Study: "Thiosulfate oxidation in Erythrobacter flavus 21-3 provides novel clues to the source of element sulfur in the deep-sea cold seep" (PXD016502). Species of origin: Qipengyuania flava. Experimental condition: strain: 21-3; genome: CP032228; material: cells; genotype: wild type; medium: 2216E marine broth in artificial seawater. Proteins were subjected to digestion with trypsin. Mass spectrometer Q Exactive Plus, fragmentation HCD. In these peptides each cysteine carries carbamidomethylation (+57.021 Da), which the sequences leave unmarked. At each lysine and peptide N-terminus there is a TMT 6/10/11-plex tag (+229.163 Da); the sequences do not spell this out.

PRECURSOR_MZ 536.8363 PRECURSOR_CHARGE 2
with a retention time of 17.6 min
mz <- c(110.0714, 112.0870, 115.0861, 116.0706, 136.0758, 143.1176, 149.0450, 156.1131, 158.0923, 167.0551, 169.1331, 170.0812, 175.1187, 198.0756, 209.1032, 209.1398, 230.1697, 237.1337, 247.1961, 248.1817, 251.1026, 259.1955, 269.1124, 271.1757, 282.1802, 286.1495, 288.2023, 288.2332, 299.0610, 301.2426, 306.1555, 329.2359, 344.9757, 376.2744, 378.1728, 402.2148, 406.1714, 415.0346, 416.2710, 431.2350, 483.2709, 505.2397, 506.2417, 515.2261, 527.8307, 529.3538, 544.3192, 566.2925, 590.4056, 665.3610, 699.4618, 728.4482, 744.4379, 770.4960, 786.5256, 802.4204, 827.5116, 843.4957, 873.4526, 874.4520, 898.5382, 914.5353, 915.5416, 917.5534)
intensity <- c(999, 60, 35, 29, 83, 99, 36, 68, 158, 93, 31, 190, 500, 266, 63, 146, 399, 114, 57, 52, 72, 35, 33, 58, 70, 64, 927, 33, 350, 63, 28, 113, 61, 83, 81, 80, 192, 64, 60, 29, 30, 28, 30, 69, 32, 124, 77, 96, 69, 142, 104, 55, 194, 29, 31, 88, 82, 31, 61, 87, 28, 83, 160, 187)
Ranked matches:
* VSLIGAGAR: very strong, 99%
Modifications: only the fixed ones | Precursor mass error: -2.1 ppm | Cleavages seen: 8 of 8 | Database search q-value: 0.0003 | Neutral mass: 1071.658 Da
Ion assignments: 112.0870 -> imm(R-NH3), 158.0923 -> y1-NH3, 175.1187 -> y1, 230.1697 -> cleaved tag, 286.1495 -> y3-NH3, 301.2426 -> a1, 329.2359 -> b1, 416.2710 -> b2, 431.2350 -> y5, 527.8307 -> parent-H2O++, 529.3538 -> b3, 544.3192 -> y6, 699.4618 -> b5, 744.4379 -> y8, 770.4960 -> b6, 827.5116 -> b7